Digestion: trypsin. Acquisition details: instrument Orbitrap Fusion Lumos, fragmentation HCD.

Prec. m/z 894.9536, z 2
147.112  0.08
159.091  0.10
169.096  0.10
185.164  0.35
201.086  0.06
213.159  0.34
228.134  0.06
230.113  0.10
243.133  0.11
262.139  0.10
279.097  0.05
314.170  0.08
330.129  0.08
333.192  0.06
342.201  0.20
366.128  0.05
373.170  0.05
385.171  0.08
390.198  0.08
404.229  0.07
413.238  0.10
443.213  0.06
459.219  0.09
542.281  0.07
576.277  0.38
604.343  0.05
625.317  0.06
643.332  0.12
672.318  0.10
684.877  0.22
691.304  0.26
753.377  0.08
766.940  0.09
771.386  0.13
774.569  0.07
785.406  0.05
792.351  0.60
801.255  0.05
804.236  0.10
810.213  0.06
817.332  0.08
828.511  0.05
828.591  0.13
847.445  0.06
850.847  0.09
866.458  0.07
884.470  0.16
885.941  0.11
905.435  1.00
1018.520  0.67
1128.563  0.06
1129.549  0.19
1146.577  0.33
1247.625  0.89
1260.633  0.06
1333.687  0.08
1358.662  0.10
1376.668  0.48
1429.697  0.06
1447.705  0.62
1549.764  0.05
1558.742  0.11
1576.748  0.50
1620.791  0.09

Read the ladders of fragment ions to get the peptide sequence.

The neutral mass is 1787.893 Da for the 2+ precursor at m/z 894.9536.

The y ions, taken from the C-terminus, build up from water plus a proton (19.018):
y1 147.112: +128.094 = K
y2 262.139: +115.027 = D
y3 390.198: +128.059 = Q
y4 576.277: +186.079 = W
y5 691.304: +115.027 = D
y6 792.351: +101.047 = T
y7 905.435: +113.084 = L/I
y8 1018.520: +113.085 = L/I
y9 1146.577: +128.057 = Q
y10 1247.625: +101.048 = T
y11 1376.668: +129.043 = E
y12 1447.705: +71.037 = A
y13 1576.748: +129.043 = E
Spacing between the final y ion and MH+: 212.15 = possibly L/I + V (order not shown)

b ladder as read from the N-terminus, with a proton (1.007) as the base:
b2 213.159: +212.152 = possibly L/I + V (order not shown)
b3 342.201: +129.042 = E
b4 413.238: +71.037 = A
b5 542.281: +129.043 = E
b6 643.332: +101.051 = T
b7 771.386: +128.054 = Q
b8 884.470: +113.084 = L/I

Putting the steps together: {212.152}EAETQLLTDWQDK. This is not a full sequence. Each L may be isoleucine.

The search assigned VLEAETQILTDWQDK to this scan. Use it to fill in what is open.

212.152: VL, 212.152 by calculation
Peptide mass: 1787.894 Da (calculated).

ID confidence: 99%
Marked peaks: {"147.112": "y1+", "159.091": "Imm-W", "185.164": "a2+", "201.086": "internal-EA", "213.159": "b2+", "230.113": "internal-TQ", "243.133": "internal-LE", "262.139": "y2+", "314.170": "internal-LEA", "330.129": "internal-EAE", "342.201": "b3+", "373.170": "y3-NH3+", "390.198": "y3+", "413.238": "b4+", "443.213": "internal-LEAE", "542.281": "b5+", "576.277": "y4+", "625.317": "b6-H2O+", "643.332": "b6+", "691.304": "y5+", "753.377": "b7-H2O+", "771.386": "b7+", "792.351": "y6+", "866.458": "b8-H2O+", "884.470": "b8+", "885.941": "precursor-H2O++", "905.435": "y7+", "1018.520": "y8+", "1128.563": "y9-H2O+", "1129.549": "y9-NH3+", "1146.577": "y9+", "1247.625": "y10+", "1358.662": "y11-H2O+", "1376.668": "y11+", "1429.697": "y12-H2O+", "1447.705": "y12+", "1558.742": "y13-H2O+", "1576.748": "y13+"}